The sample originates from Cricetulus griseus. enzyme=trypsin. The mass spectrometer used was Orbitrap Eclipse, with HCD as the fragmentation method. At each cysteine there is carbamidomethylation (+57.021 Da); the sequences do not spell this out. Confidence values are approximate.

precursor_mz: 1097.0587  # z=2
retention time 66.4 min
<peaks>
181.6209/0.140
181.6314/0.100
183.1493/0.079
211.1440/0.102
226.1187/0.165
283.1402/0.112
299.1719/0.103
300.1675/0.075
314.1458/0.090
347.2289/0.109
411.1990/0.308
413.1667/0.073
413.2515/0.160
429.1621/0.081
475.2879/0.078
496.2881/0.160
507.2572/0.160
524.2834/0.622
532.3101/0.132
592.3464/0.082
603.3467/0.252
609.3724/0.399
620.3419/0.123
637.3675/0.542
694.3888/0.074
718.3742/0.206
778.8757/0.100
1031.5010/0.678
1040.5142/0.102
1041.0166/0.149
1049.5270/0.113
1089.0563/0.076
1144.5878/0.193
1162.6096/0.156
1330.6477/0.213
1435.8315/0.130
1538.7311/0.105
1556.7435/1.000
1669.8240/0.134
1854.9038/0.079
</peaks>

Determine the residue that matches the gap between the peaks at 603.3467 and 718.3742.
The gap is 115.0275, which matches aspartate (D), residue mass 115.0269.

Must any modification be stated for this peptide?
No modification to report.

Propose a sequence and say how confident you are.
LPQGQLPEGELPTDDAGGASIK
ID confidence: very strong, 99%

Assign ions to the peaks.
y3: 347.2289
y5: 475.2879
y6: 532.3101
y7: 603.3467
y8: 718.3742
y11: 1031.5010
y12: 1144.5878
y14: 1330.6477
y16: 1556.7435
y16 2+: 778.8757
y17: 1669.8240
y19: 1854.9038
y21 2+: 1040.5142
b2: 211.1440
b5: 524.2834
b6: 637.3675
b10: 1049.5270
b11: 1162.6096
y16-H2O: 1538.7311
b5-NH3: 507.2572
b6-NH3: 620.3419
a2: 183.1493
a5: 496.2881
a6: 609.3724
internal PQ: 226.1187
internal PQG: 283.1402
internal GQL: 299.1719
internal QGQ: 314.1458
internal PQGQ: 411.1990
internal PEGE: 413.1667
internal PTDD: 429.1621
y21 2+ iso1: 1041.0166

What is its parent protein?
Protein AHNAK2 isoform X2 (Ahnak2, A0A9J7FZR3), residues 5220 to 5241 (not unique: other genes encoding it, 1).

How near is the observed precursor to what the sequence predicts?
The m/z should be 1097.0553 in theory, so the error is +3.1 ppm.

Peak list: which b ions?
b2, b5, b6, b10 and b11.